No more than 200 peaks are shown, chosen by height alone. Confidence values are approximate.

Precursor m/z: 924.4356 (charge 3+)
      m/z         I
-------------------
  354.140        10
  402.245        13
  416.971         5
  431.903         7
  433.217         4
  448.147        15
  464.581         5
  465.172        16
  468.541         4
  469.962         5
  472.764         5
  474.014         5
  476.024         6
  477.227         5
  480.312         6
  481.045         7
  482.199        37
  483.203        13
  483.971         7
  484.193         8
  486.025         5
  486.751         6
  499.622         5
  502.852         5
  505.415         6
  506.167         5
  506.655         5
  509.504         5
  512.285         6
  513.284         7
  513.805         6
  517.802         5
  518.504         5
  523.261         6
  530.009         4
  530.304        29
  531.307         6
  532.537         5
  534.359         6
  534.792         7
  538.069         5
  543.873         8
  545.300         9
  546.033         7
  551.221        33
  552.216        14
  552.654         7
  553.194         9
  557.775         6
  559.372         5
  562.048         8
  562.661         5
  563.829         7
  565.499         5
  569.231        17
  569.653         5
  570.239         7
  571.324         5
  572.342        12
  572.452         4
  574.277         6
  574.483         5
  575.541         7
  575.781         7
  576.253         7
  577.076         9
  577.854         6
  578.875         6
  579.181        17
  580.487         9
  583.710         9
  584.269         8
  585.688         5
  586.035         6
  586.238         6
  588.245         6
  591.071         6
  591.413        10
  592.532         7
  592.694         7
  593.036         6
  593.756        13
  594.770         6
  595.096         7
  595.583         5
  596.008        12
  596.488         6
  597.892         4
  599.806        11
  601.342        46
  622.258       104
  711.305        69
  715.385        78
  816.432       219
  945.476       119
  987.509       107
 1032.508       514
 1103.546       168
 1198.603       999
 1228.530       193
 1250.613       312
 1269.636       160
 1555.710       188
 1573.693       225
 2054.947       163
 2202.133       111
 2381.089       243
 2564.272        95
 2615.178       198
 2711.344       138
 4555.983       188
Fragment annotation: 987.51 (y9), 1198.60 (y11 +PN), 599.81 (y11(2+)), 1269.64 (y12 +A), 2381.09 (y22), 2615.18 (y24 +SF), 1573.69 (b15)
Potential peptides: {"GVSFMENNAAWHGTAPNAEQAEQALK": "low"}

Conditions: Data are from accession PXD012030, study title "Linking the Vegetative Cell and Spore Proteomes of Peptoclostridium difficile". Sample origin: Clostridioides difficile 630. Bead-beating lysis, reduction/alkylation, Lys-C/trypsin digestion, C18 desalting, ZIC-HILIC fractionation into 10 fractions; nanoLC C18 (120 min gradient) on Apex Ultra 7 T FT-ICR, data-dependent MS/MS; 15N metabolic labelling of vegetative cells. The sample: strain: 630; method: 15N metabolic labelling; ZIC-HILIC fractionation; nanoLC FT-ICR MS/MS. The proteins were cleaved with trypsin.